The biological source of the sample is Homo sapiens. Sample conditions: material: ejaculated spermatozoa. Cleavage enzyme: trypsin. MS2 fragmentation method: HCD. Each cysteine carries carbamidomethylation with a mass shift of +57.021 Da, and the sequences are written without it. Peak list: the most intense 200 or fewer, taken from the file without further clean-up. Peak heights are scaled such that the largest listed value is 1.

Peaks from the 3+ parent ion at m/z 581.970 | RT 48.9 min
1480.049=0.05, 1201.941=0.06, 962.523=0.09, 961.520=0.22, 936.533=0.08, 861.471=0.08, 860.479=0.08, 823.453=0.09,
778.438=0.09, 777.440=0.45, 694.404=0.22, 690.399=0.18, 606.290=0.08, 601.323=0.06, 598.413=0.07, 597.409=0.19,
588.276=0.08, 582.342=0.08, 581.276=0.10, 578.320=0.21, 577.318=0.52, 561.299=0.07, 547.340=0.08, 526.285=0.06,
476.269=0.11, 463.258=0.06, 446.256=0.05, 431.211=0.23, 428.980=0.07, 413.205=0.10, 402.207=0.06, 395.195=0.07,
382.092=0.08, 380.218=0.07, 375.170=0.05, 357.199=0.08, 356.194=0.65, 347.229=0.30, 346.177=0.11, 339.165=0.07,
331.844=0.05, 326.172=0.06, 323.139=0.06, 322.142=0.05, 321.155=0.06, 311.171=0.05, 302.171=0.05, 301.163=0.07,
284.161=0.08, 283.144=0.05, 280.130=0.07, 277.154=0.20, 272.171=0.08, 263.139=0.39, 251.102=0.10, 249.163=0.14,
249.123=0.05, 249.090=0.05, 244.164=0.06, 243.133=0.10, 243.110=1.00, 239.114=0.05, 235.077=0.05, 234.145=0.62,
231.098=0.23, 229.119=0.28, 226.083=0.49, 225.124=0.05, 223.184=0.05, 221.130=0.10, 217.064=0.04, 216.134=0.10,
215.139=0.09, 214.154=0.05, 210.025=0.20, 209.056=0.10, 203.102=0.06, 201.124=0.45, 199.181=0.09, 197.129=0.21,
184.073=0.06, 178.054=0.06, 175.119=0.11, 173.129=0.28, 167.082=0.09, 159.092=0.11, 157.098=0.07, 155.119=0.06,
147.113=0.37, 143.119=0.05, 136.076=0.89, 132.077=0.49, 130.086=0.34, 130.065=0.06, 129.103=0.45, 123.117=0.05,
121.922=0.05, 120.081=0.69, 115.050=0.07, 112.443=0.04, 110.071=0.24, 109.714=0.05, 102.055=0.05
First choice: NQLYSITM(ox)SLTEISK
Confidence in the match: highly likely
Chemical formula: C75H126N18O27S | Calculated mass: 1742.8761 Da | Share of listed intensity explained: 61% | Backbone bonds with an ion: 10 of 14 | Species: Homo sapiens | Precursor neutral mass: 1742.888 Da | Order not shown by the fragments: N1-Q2, Y4-S5, I6-M8
Peak identities: y1 = 147.113 | y2 = 234.145 | y3 = 347.229 | y4 = 476.269 | y5 = 577.318 | y6 = 690.399 | y7 = 777.440 | b2 = 243.110 | b3 = 356.194 | b5 = 606.290 | y1-18 = 129.103 | y1-17 = 130.086 | y2-18 = 216.134 | y7-18^2 = 380.218 | y8-64 = 860.479 | y9-64 = 961.520 | y10-17^2 = 561.299 | b2-17 = 226.083 | b3-17 = 339.165 | b5-18 = 588.276 | internal-SI-28 = 173.129 | internal-IT-18 = 197.129 | internal-SI = 201.124 | internal-TE-28 = 203.102 | internal-IT = 215.139 | internal-M(ox)S-18 = 217.064 | internal-EI-18 = 225.124 | internal-TE = 231.098 | internal-M(ox)S = 235.077 | internal-EI = 243.133 | internal-TM(ox) = 249.090 | internal-YS = 251.102 | internal-LY = 277.154 | internal-SIT-18 = 284.161 | internal-SIT = 302.171 | internal-SLTE = 431.211 | imm(E) = 102.055 | imm(Y) = 136.076 | b3 M+1 = 357.199 | y5 M+1 = 578.320 | y7 M+1 = 778.438 | y9-64 M+1 = 962.523